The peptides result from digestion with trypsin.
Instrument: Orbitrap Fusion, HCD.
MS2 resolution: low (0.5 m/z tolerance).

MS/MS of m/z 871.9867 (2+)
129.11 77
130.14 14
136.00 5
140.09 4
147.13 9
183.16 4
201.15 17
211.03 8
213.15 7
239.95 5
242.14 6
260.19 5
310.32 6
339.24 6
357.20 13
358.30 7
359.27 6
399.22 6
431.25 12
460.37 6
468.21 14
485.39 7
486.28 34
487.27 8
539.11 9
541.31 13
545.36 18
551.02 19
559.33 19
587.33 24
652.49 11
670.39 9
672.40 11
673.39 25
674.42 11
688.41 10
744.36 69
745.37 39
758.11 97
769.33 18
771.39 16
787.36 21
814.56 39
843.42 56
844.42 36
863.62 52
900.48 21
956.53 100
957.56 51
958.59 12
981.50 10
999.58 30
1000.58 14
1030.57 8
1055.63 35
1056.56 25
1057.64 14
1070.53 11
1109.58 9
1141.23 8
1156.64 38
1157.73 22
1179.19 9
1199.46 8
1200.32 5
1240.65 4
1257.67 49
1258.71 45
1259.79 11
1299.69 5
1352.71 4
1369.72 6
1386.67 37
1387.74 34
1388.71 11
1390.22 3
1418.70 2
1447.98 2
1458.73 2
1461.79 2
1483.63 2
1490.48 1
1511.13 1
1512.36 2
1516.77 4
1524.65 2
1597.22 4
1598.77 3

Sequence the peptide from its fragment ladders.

Neutral mass 1741.959 Da (precursor m/z 871.9867, 2+).

y ions: C-terminus first, starting mass water plus a proton (19.018):
y1 147.13: +128.11 = K/Q
y2 260.19: +113.06 = L/I
y4 431.25: +171.06 = possibly G + N
y5 545.36: +114.11 = N
y6 673.39: +128.03 = K/Q
y7 744.36: +70.97 = A
y8 843.42: +99.06 = V
y9 956.53: +113.11 = L/I
y10 1055.63: +99.10 = V
y11 1156.64: +101.01 = T
y12 1257.67: +101.03 = T
y13 1386.67: +129.00 = E
From: last y ion; to: whole peptide (MH+); difference: 356.30 = an unassigned stretch

b series, read from the N-terminus, beginning at a proton (1.007):
b? 357.20: +356.19 = an unassigned stretch
b? 486.28: +129.08 = E
b? 587.33: +101.05 = T
b? 688.41: +101.08 = T
b? 787.36: +98.95 = V
b? 900.48: +113.12 = L/I
b? 999.58: +99.10 = V
b? 1070.53: +70.95 = A
b? 1483.63: +413.10 = an unassigned stretch
Whole peptide (MH+, less water) minus the last b ion: 241.33 = possibly K/Q + L/I

These steps get as far as <gap 356.19>ETTVLVA(K/Q)N<gap 171.06>L(K/Q), leaving the gaps open. Read L as L or I.

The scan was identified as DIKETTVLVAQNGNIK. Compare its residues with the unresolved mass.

356.19 Da is DIK, whose residues add up to 356.206.
171.06 Da is GN, whose residues add up to 171.064.
The peptide's calculated mass is 1741.957 Da.

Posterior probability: 0.99
Fragment ions:
129.11  y1-H2O
147.13  y1
201.15  a2
211.03  b2-H2O
242.14  y2-H2O
260.19  y2
339.24  b3-H2O
357.20  b3
431.25  y4
468.21  b4-H2O
486.28  b4
487.27  b4 iso1
545.36  y5
559.33  a5
587.33  b5
670.39  b6-H2O
673.39  y6
674.42  y6 iso1
688.41  b6
744.36  y7
745.37  y7 iso1
758.11  y14++
769.33  b7-H2O
787.36  b7
814.56  y15++
843.42  y8
844.42  y8 iso1
900.48  b8
956.53  y9
957.56  y9 iso1
981.50  b9-H2O
999.58  b9
1000.58  b9 iso1
1055.63  y10
1056.56  y10 iso1
1070.53  b10
1156.64  y11
1157.73  y11 iso1
1240.65  y12-NH3
1257.67  y12
1258.71  y12 iso1
1352.71  b13-NH3
1386.67  y13
1387.74  y13 iso1
1483.63  b14